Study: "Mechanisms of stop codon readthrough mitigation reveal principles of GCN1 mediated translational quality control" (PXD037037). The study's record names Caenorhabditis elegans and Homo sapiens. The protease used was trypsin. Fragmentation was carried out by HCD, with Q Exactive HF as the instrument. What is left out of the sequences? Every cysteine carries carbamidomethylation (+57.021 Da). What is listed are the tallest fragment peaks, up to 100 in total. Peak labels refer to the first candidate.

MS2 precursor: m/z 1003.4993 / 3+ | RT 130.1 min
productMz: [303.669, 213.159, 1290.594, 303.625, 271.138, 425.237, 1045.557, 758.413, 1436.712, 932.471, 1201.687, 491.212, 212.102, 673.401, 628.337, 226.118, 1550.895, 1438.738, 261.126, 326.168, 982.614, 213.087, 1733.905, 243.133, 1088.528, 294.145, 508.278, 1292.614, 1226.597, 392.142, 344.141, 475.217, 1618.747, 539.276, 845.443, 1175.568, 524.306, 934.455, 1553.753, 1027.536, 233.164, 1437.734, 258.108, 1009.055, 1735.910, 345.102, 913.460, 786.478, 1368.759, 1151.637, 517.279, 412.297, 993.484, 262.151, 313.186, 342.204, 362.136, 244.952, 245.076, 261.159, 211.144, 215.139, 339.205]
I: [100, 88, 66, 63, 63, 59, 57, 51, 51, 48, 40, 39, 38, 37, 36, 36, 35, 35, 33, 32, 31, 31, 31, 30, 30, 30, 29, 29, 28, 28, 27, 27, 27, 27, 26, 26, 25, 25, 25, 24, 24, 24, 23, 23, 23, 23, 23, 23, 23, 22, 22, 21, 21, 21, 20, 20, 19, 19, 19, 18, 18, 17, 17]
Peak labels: y2 (294.145), y4 (508.278), y6 (758.413), y10 (1088.528), y11 (1175.568), y12 (1290.594), b2 (213.159), b3 (342.204), y12-CH4SO (1226.597), y14-CH4SO (1438.738), b4-H2O (425.237), b5-H2O (524.306), b24-H2O++ (1292.614), int(DEV) (344.141), int(M[Oxidation]VD) (362.136), int(FDE) (392.142), int(IM[Oxidation]VD) (475.217), int(VFDE) (491.212)
Peptide: VLETVFDEVIM[Oxidation]VDVLDSGDSAHLTLM[Oxidation]K (0.90)
PTMs: oxidation on M11 and oxidation on M26
Elemental formula: C131H214N30O46S2
Theoretical neutral mass: 3007.4770 Da
Precursor mass error: -0.3 ppm
Explained intensity: 32%
Backbone bonds with an ion: 8 of 26
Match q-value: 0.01
Taxon: Homo sapiens
Observed mass: 3007.476 Da
Order not fixed by the main ion series: V1-L2, T4-L15, G18-A21, H22-L23, T24-L25, M26-K27